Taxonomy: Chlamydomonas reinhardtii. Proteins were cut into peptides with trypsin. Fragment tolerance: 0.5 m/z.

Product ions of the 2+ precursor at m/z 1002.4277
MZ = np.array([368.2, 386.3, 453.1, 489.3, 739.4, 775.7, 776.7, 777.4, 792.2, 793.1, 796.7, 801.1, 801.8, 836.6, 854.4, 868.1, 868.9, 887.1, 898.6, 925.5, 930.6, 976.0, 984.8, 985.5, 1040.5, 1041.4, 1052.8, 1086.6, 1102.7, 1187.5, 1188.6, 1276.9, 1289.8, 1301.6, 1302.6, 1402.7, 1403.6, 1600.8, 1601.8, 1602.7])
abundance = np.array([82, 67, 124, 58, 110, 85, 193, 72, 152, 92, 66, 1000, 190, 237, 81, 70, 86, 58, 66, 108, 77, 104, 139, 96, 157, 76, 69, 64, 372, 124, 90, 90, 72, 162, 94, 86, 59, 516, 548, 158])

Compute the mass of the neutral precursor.
The expression (m/z − 1.00728) × 2 evaluates to 2002.841 Da.

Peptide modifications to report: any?
No modifications to list.

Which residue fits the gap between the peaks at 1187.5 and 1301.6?
The observed gap, 114.1, agrees with the residue mass of asparagine (N), 114.0.

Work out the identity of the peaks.
y4 = 489.3 | y6 = 739.4 | y7 = 854.4 | y8 = 925.5 | y9 = 1040.5 | y10 = 1187.5 | y11 = 1301.6 | y12 = 1402.7 | y14 = 1600.8 | y14 2+ = 801.1 | y15 2+ = 836.6 | y16 2+ = 887.1 | y17 2+ = 930.6 | b5-H2O = 386.3 | y9 isotope = 1041.4 | y10 isotope = 1188.6 | y11 isotope = 1302.6 | y12 isotope = 1403.6 | y14 isotope = 1601.8

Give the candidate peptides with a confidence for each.
SGSTAPTTNFDADSYNAER
Estimated confidence: high

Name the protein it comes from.
Methenyltetrahydrofolate synthase domain-containing protein (CHLRE_13g587450v5, A0A2K3D0U3), residues 16 to 34.

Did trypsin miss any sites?
Zero.